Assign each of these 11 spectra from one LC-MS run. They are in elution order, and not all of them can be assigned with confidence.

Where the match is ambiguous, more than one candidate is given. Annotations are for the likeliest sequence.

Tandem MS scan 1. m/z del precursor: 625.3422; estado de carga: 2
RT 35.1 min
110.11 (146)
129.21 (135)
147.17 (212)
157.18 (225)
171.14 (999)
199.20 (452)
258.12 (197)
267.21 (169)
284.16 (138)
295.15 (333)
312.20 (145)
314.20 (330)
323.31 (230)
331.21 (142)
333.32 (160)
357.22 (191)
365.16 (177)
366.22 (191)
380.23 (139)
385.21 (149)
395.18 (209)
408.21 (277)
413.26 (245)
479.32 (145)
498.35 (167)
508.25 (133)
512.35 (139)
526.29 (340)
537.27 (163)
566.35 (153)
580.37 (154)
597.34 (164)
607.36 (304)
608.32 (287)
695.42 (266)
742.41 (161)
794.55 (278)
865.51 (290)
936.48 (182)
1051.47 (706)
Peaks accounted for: y1-H2O+ at 129.21 | y1+ at 147.17 | a2+ at 171.14 | b2+ at 199.20 | b3+ at 314.20 | a4+ at 357.22 | b4+ at 385.21 | y9++ at 526.29 | b6-H2O+ at 537.27 | y4+ at 566.35 | y5+ at 695.42 | y6+ at 794.55 | y7+ at 865.51 | y8+ at 936.48 | y9+ at 1051.47
Likeliest peptide: VVDAAVEK[Carbamidomethyl]AYK 0.70; another sequence or form 0.30

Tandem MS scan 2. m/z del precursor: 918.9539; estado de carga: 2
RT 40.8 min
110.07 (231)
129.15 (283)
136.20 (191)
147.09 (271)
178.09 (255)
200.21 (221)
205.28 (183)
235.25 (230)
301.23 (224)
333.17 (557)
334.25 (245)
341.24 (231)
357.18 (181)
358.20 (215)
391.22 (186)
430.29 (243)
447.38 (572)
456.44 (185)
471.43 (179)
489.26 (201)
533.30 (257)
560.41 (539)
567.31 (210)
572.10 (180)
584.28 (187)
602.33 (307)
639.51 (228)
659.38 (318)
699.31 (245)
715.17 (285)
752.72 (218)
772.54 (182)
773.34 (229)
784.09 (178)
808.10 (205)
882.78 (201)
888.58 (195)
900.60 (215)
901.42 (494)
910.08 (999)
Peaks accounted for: imm. H at 110.07 | y1-H2O+ at 129.15 | imm. Y at 136.20 | y1+ at 147.09 | a1+ at 178.09 | y3+ at 333.17 | b3+ at 391.22 | b4-H2O+ or y4-NH3+ at 430.29 | y4+ at 447.38 | b10++ at 533.30 | y5+ at 560.41 | b5-H2O+ at 567.31 | b12++ at 639.51 | y6+ at 659.38 | b6+ at 699.31 | y7+ at 772.54 | p-H2O++ at 910.08
Likeliest peptide: [Acetyl]-YQGGHNAGHTLVINGEK 0.85; another sequence or form 0.15
Monoisotopic mass: 1835.8915 Da; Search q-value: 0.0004

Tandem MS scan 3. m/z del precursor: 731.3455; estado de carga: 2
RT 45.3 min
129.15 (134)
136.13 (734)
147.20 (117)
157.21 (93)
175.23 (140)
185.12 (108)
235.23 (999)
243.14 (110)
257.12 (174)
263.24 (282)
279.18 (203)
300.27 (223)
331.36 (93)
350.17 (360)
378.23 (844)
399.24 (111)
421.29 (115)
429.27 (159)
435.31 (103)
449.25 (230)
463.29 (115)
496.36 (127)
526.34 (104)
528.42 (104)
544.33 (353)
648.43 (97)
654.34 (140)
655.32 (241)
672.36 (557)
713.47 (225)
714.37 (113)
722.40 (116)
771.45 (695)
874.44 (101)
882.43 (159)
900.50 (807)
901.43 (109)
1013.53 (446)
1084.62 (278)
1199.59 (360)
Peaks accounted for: y1-H2O+ at 129.15 | imm. Y at 136.13 | y1+ at 147.20 | a2+ at 235.23 | b2+ at 263.24 | a3+ at 350.17 | b3+ at 378.23 | a4+ at 421.29 | y4-H2O+ at 429.27 | b4+ at 449.25 | y5-H2O+ at 526.34 | y5+ at 544.33 | y6-H2O+ at 654.34 | y6-NH3+ at 655.32 | y6+ at 672.36 | p-H2O++ at 722.40 | y7+ at 771.45 | y8-H2O+ at 882.43 | y8+ at 900.50 | y8+ M+1 at 901.43 | y9+ at 1013.53 | y10+ at 1084.62 | y11+ at 1199.59
Likeliest peptide: VYDALEVQN[Ammonia-loss]GNEK 0.50; VYDALEVQNGN[Ammonia-loss]EK 0.20; another sequence or form 0.30
Same sequence; the site is what is uncertain.

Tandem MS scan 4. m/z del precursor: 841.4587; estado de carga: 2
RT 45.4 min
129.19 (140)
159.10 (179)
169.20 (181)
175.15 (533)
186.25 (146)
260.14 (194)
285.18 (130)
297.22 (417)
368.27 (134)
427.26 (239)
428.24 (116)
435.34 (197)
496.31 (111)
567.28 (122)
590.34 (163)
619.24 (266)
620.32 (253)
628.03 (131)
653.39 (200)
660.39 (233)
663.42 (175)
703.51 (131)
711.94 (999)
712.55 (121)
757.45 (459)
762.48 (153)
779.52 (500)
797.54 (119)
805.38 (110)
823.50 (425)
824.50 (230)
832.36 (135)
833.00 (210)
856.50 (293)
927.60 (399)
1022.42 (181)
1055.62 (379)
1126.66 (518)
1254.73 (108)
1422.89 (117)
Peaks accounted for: b2+ at 159.10 | y1+ at 175.15 | b3+ at 260.14 | b5+ at 428.24 | y3+ at 435.34 | y10++ at 628.03 | y11++ at 663.42 | y12++ at 711.94 | y5+ at 757.45 | y13++ at 762.48 | p-H2O++ at 832.36 | y6+ at 856.50 | y7+ at 927.60 | y8+ at 1055.62 | y9+ at 1126.66 | y10+ at 1254.73 | y12+ at 1422.89
Likeliest peptide: SATPAQAQAVHK[Carbamidomethyl]FIR 0.75; another sequence or form 0.25

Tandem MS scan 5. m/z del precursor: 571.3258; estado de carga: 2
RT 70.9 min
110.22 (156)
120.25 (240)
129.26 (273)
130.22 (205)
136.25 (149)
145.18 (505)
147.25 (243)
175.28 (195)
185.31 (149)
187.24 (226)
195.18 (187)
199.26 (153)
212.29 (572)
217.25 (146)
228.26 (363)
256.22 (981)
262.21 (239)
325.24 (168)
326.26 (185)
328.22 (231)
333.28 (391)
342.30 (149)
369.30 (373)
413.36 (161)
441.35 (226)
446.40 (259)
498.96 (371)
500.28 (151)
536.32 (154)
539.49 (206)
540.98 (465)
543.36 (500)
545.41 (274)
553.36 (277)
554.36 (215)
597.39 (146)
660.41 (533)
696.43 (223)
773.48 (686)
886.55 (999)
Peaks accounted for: y1-H2O+ at 129.26 | y1+ at 147.25 | a2+ at 228.26 | b2+ at 256.22 | y2+ at 262.21 | y3+ at 333.28 | b3+ at 369.30 | y4+ at 446.40 | y5+ at 545.41 | b5+ at 597.39 | y6+ at 660.41 | b6+ at 696.43 | y7+ at 773.48 | y8+ at 886.55
Likeliest peptide: [Delta:H(2)C(2)]-TQLIDVIADK 0.85; another sequence or form 0.15
Monoisotopic mass: 1140.6390 Da; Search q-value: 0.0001

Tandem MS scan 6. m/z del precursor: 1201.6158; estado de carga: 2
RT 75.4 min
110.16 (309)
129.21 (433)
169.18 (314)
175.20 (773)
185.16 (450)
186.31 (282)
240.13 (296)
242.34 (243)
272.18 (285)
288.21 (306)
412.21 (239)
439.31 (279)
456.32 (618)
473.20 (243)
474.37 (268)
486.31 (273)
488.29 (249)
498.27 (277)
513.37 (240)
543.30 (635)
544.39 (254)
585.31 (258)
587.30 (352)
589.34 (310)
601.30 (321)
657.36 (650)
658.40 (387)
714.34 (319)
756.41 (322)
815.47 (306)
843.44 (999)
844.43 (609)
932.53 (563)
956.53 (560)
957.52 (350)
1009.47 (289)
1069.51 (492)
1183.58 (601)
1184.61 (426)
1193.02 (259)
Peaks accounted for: y1+ at 175.20 | a2+ at 185.16 | y4-NH3+ at 439.31 | y4+ at 456.32 | y5+ at 543.30 | y5+ M+1 at 544.39 | a6+ at 601.30 | y6+ at 657.36 | y7+ at 756.41 | b8+ at 815.47 | y8+ at 843.44 | y8+ M+1 at 844.43 | y9+ at 956.53 | y9+ M+1 at 957.52 | y18++ at 1009.47 | y10+ at 1069.51 | y11+ at 1184.61
Likeliest peptide: IVGDDEADFKQN[Deamidated]LISVNSPIAR 0.65; IVGDDEADFKQ[Deamidated]NLISVNSPIAR 0.15; IVGDDEADFKQNLISVNSPIAR as its M+1 isotope 0.10

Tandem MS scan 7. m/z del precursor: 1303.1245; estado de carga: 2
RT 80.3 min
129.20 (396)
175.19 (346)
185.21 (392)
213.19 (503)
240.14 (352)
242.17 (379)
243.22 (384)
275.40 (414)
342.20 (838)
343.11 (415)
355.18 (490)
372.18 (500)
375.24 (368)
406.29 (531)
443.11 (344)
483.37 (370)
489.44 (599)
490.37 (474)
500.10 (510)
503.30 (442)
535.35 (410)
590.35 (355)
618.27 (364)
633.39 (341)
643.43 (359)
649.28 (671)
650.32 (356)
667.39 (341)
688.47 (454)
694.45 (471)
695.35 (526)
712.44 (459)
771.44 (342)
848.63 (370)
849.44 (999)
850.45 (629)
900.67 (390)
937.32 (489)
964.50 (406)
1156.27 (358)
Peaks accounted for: y1-H2O+ at 129.20 | b4-NH3+ at 355.18 | b4+ at 372.18 | y4+ at 406.29 | y5+ at 535.35 | y6+ at 649.28 | y6+ M+1 at 650.32 | y13++ at 688.47 | b7-H2O+ at 694.45 | b7-NH3+ at 695.35 | b7+ at 712.44 | y8+ at 849.44 | y8+ M+1 at 850.45 | y9+ at 964.50
Likeliest peptide: ADGQQLVNQAM[Oxidation]GGILQDSINEMGAK as its M+1 isotope 0.90
Monoisotopic mass: 2603.2320 Da; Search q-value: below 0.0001

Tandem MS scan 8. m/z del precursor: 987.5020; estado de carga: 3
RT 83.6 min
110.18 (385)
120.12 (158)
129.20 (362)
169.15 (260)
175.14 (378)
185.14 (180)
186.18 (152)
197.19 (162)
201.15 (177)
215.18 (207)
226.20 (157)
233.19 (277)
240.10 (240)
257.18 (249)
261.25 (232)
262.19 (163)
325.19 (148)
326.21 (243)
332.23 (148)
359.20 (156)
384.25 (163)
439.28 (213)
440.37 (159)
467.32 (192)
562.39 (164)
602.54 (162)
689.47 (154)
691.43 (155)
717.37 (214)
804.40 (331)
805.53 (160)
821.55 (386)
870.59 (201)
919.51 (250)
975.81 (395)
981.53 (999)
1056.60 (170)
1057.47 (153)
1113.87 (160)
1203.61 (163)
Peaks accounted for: imm. H at 110.18 | imm. F at 120.12 | b2++ at 129.20 | y1+ at 175.14 | b2-NH3+ at 240.10 | b2+ at 257.18 | b5-NH3+ at 467.32 | y4+ at 562.39 | y9++ at 602.54 | y5+ at 691.43 | b7-NH3+ at 717.37 | y6+ at 804.40 | y6+ M+1 at 805.53 | y7+ at 919.51 | p-H2O+++ at 981.53 | y8+ at 1056.60 | y19++ at 1113.87 | y9+ at 1203.61
Likeliest peptide: QQLGGLHSASLLLHSVDFHDIEVC[Carbamidomethyl]QR as its M+1 isotope 0.90
Monoisotopic mass: 2958.4770 Da; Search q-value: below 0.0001

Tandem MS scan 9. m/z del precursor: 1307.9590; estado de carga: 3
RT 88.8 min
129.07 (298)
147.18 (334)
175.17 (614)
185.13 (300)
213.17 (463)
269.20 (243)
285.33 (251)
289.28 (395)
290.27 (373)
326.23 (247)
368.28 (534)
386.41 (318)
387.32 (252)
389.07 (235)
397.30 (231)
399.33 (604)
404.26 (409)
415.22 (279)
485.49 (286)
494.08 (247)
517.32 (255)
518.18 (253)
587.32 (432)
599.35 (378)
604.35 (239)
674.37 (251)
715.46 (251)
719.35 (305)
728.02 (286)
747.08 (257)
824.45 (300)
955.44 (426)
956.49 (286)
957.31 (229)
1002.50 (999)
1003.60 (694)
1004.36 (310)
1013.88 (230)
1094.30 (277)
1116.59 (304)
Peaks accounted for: y1-H2O+ at 129.07 | y1+ at 147.18 | b3+ at 285.33 | y3+ at 289.28 | b4-H2O+ at 368.28 | b4+ at 386.41 | y4+ at 404.26 | y5+ at 517.32 | y6+ at 604.35 | y7+ at 719.35 | b8+ at 824.45 | b9+ at 955.44 | b9+ M+1 at 956.49 | y9+ at 1002.50
Likeliest peptide: KGVTPDIIMPTGNEETETGEKFEDNALPWDSIDAAK as its M+3 isotope 0.85; another sequence or form 0.15
Monoisotopic mass: 3917.8517 Da; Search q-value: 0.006

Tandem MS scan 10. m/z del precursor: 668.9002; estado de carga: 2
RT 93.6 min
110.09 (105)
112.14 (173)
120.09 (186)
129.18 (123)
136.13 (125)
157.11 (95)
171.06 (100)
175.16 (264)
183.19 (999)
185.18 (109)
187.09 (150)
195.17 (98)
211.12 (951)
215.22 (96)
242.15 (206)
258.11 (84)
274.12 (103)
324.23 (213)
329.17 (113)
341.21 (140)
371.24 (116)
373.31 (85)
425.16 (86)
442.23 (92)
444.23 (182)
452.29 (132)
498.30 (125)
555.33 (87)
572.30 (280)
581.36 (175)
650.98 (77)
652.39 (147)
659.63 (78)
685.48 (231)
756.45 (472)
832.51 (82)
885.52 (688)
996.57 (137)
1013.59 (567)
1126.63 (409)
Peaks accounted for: y1-H2O+ at 157.11 | y1+ at 175.16 | a2+ at 183.19 | b2+ at 211.12 | y2+ at 274.12 | b3+ at 324.23 | y3+ at 373.31 | y4+ at 444.23 | b4+ at 452.29 | y9-H2O++ at 498.30 | y5-NH3+ at 555.33 | y5+ at 572.30 | b5+ at 581.36 | b6+ at 652.39 | p-H2O++ at 659.63 | y6+ at 685.48 | y7+ at 756.45 | y8+ at 885.52 | y9-NH3+ at 996.57 | y9+ at 1013.59 | y10+ at 1126.63
Likeliest peptide: [Delta:H(2)C(2)]-ALLQEALQAVVR 0.85; another sequence or form 0.15
Monoisotopic mass: 1335.7874 Da; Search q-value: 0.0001

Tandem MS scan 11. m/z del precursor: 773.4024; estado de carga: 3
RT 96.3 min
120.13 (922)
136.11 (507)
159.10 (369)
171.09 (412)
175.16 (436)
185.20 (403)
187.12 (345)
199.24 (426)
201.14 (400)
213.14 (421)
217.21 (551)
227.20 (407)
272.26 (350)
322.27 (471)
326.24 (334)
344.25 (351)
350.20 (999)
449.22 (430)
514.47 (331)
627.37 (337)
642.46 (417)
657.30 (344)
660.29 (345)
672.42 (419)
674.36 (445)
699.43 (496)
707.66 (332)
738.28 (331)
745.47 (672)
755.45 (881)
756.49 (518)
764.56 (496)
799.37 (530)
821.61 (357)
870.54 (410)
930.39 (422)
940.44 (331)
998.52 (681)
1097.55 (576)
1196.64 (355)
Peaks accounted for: imm. F at 120.13 | y1+ at 175.16 | b2+ at 201.14 | y2+ at 322.27 | y5+ at 627.37 | b7+ at 699.43 | y7+ at 799.37 | b20++ at 998.52
Likeliest peptide: LSGKLSLVSFDAAKTTASSMM[Oxidation]R as its M+1 isotope 0.35; LSGKLSLVSFDAAKTTASSM[Oxidation]MR as its M+1 isotope 0.30; another sequence or form 0.35
Same sequence; the site is what is uncertain.

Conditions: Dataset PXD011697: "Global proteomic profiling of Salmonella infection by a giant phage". Sample details: organism: Salmonella enterica serovar Typhimurium; material: cells; medium: M9CA medium with glucose. Proteolysis: trypsin. Acquisition instrument: Orbitrap Fusion Lumos. MS2 resolution: low (0.5 m/z tolerance).